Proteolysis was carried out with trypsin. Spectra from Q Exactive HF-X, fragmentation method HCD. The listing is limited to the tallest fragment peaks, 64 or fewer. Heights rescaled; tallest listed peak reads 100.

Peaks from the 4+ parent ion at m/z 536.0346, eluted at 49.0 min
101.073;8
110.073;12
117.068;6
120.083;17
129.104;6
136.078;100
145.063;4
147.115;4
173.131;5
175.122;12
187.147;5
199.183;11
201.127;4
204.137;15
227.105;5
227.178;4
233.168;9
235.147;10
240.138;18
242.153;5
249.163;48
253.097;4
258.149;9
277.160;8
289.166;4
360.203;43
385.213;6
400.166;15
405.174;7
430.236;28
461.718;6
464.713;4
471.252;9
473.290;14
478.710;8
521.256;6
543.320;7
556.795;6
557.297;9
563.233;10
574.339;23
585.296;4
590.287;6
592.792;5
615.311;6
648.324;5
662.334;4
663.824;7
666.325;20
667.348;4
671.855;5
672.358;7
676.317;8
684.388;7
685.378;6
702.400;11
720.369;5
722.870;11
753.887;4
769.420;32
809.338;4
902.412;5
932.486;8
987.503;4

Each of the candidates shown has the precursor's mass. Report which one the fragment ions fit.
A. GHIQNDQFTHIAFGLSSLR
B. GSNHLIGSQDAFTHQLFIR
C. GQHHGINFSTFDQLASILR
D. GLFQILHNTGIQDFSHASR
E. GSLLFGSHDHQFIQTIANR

E, i.e. GSLLFGSHDHQFIQTIANR. b and y ions matched in the spectrum: 1 for A, 2 for B, 1 for C, 1 for D and 12 for E.

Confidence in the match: 0.99
Fragment ions:
mz,ion
360.20,y3
574.34,y5
240.14,b3-H2O
120.08,imm F
473.29,y4
175.12,y1
110.07,imm H
702.40,y6
258.15,b3
101.07,imm Q
663.82,b12(2+)
684.39,y6-H2O
672.36,y11(2+) M+1
685.38,y6-NH3
590.29,b11(2+)
117.07,a2
671.86,y11(2+)
720.37,b13(2+)
145.06,b2
289.17,y2